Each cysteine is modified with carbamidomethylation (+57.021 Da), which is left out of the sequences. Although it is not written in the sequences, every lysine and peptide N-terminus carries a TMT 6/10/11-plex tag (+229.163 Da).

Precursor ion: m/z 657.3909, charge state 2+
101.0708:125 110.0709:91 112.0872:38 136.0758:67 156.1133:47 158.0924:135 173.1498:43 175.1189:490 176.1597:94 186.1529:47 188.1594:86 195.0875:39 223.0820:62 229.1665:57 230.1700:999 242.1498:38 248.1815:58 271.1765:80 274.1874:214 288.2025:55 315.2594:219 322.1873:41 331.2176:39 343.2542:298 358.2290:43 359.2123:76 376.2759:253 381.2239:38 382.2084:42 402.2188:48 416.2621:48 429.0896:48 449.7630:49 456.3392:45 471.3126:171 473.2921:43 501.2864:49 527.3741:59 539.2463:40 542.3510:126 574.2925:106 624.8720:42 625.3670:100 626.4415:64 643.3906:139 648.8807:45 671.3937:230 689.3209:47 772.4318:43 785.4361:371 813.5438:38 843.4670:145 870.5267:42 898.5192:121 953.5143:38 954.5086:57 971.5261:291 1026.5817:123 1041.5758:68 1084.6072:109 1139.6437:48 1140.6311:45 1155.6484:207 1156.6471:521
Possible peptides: {"LQAENLQLR": "high, 99%"}
Matched intensity: 58%; Bonds covered: 8 of 8; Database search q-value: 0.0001; Source protein: ARF GTPase-activating protein GIT1 (Git1, Q9Z272); Position in protein: 473-481; Order not shown by the fragments: none
Annotated peaks:
- immonium Q, 101.0708
- immonium R-NH3, 112.0872
- y1-NH3, 158.0924
- y1, 175.1189
- tag ion, 230.1700
- int(LQ), 242.1498
- y2-NH3, 271.1765
- y2, 288.2025
- a1, 315.2594
- b1, 343.2542
- y3, 416.2621
- b2, 471.3126
- b3, 542.3510
- y5, 643.3906
- parent-NH3(2+), 648.8807
- b4, 671.3937
- y6, 772.4318
- b5, 785.4361
- y7, 843.4670
- a6, 870.5267
- b6, 898.5192
- y8-H2O, 953.5143
- y8-NH3, 954.5086
- y8, 971.5261
- b7, 1026.5817

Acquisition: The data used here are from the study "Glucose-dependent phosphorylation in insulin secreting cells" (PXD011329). The sample comes from Rattus norvegicus. Sample conditions: strain: INS-1E; material: cell lysate; medium: Krebs-Ringer bicarbonate HEPES buffer; multiplexed conditions: high glucose 16.7 mM and low glucose 2.5 mM at 5, 30 and 60 min. Cleaved with trypsin. For these measurements the instrument was LTQ Orbitrap Elite.